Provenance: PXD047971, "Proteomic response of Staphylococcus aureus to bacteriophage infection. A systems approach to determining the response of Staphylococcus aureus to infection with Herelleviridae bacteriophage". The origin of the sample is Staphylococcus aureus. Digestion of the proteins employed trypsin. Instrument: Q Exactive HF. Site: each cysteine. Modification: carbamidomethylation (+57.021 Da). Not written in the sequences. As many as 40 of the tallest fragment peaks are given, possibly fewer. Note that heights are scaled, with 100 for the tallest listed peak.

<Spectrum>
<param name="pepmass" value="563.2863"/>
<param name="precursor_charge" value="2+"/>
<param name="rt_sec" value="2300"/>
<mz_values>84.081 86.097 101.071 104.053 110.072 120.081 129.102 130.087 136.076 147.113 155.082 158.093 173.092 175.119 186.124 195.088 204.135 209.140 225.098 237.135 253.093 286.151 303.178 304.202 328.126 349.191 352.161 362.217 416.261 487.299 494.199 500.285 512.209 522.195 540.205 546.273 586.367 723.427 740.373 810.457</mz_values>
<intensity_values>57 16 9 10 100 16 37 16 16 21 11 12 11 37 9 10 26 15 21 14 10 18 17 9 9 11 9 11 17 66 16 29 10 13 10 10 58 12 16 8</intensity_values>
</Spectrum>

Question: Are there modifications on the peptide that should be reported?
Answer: No modification to report.

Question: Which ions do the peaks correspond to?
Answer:
175.119: y1 +R
303.178: y3 +AG
416.261: y4 +I
487.299: y5 +A
586.367: y6 +V
723.427: y7 +H
362.217: y7 2+
810.457: y8 +S
540.205: b5
158.093: y1-NH3
286.151: y3-NH3
522.195: b5-H2O
173.092: a2
512.209: a5
209.140: int. HV-CO
225.098: int. SH
237.135: int. HV
86.097: immonium L/I
110.072: immonium H

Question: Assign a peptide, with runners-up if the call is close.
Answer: EADSHVAIAGR
ID confidence: 99%

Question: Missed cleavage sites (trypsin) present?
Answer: Zero missed sites.

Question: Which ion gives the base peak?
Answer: At m/z 110.072 the ion is immonium H, which denotes the immonium ion of histidine.

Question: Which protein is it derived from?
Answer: Lysine--tRNA ligase (lysS, Q53638), residues 56 to 66; it is shared, with other genes numbering 2.

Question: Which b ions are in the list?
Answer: b5.